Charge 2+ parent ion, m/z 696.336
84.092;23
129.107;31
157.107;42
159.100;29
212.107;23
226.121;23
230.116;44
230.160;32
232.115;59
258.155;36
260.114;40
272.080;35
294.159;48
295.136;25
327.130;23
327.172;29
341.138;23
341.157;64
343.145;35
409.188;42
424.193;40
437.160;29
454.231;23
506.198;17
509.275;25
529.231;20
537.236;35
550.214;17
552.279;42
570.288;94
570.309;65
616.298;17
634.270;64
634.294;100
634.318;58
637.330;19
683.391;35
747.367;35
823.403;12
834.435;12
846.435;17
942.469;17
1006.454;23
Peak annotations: 537.236 is y5 | 634.294 is y6 | 747.367 is y7 | 846.435 is y8 | 1006.454 is y9 | 570.288 is y6-CH4SO | 942.469 is y9-CH4SO
Likeliest peptide: GVTQC[+57.0215]VIPGADM[+15.9949]K - 0.90
Modified residues: carbamidomethylation on C5 and oxidation on M12; Chemical formula: C57H98N16O20S2; Explained intensity: 21%; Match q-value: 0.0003; Neutral mass: 1390.657 Da; Stretches of unproven order: G1-Q4, G9-K13

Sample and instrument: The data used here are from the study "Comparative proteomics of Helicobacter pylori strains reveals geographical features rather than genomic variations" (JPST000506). The sample: organism: Helicobacter pylori. Digestion protease: trypsin.